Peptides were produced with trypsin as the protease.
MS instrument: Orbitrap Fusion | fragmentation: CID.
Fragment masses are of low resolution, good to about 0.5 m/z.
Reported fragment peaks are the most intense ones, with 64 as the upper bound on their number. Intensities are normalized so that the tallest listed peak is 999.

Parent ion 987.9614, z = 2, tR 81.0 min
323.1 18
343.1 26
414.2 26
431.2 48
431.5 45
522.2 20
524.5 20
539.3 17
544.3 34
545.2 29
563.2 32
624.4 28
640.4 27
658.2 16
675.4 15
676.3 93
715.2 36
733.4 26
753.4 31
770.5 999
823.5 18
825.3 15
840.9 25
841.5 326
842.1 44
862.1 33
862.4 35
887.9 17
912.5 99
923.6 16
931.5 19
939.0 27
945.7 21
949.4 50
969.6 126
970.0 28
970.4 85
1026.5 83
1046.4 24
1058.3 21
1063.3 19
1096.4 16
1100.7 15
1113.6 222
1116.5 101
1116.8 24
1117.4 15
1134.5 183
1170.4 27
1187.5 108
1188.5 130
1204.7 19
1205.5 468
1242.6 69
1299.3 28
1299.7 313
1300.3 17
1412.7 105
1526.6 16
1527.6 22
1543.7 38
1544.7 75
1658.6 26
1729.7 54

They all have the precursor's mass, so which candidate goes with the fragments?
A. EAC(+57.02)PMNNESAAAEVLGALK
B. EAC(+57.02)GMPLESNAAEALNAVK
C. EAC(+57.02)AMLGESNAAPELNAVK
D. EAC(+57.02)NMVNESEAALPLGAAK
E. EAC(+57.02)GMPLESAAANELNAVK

Candidate C.

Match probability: 0.99
Labelled peaks: 343.1 is b(3)-H2O; 414.2 is b(4)-H2O; 431.2 is y(4); 544.3 is y(5); 563.2 is b(5); 676.3 is b(6); 715.2 is b(7)-H2O; 733.4 is b(7); 753.4 is y(7)-NH3; 770.5 is y(7); 823.5 is y(8)-H2O; 841.5 is y(8); 862.4 is b(8); 912.5 is y(9); 949.4 is b(9); 1026.5 is y(10); 1046.4 is b(10)-NH3; 1113.6 is y(11); 1116.5 is b(11)-H2O; 1134.5 is b(11); 1187.5 is b(12)-H2O; 1188.5 is b(12)-NH3; 1205.5 is b(12); 1242.6 is y(12); 1299.7 is y(13); 1412.7 is y(14); 1527.6 is b(15)-NH3; 1543.7 is y(15); 1544.7 is b(15); 1658.6 is b(16); 1729.7 is b(17)